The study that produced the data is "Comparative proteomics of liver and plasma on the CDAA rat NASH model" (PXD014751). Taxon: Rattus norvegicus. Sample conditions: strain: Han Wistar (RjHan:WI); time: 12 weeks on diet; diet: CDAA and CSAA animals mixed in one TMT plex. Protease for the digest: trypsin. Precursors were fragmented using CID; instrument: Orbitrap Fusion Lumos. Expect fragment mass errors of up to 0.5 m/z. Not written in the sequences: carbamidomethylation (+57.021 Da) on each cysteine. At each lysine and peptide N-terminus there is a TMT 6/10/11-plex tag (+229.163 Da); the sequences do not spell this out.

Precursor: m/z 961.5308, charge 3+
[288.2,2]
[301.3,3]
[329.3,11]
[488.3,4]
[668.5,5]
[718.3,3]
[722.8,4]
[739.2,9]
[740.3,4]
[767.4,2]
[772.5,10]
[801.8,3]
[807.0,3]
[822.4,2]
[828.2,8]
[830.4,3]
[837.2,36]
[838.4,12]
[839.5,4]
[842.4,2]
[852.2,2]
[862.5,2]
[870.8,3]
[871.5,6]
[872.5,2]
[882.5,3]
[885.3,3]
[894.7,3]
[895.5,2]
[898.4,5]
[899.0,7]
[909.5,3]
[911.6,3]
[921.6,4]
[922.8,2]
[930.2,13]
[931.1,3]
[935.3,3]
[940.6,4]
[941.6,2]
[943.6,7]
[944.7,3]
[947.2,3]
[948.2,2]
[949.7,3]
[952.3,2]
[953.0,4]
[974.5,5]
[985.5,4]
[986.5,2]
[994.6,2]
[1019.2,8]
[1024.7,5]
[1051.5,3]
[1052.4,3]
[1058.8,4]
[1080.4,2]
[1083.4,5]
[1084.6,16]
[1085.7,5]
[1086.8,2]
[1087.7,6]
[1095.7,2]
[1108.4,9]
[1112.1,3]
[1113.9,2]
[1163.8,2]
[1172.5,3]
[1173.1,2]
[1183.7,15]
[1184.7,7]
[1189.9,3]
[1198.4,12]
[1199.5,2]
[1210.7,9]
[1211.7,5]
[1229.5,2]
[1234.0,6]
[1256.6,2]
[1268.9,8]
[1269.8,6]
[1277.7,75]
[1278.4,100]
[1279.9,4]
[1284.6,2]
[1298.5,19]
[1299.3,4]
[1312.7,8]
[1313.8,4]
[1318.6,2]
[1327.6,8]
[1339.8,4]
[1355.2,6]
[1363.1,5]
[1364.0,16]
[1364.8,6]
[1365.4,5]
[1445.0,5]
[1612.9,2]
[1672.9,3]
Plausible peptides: {"VPLEVQEADEVKLQQTEAELR": 0.99}
Modified residues: only the fixed ones; Calculated mass: 2881.5802 Da; Precursor error: -3.4 ppm; Intensity explained: 42%; Bonds covered: 14 of 20; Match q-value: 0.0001
Assigned peaks: y20++ (1277.7), y12++ (837.2), b19++ (1298.5), y14++ (930.2), b17++ (1198.4), b1 (329.3), y11++ (772.5), y17++ (1108.4), b9 (1210.7), y17+++ (739.2), y12-H2O++ (828.2), y20-H2O++ (1268.9), b14++ (1019.2), y9 (1087.7), b9 M+1 (1211.7), b7 (1024.7), y8 (974.5), b4 (668.5), y4 (488.3), y16++ (1058.8), b10 (1339.8), a1 (301.3), y6 (718.3), y13++ (894.7), y12 (1672.9), b5 (767.4), y2 (288.2), y15++ (994.6), b8 (1095.7)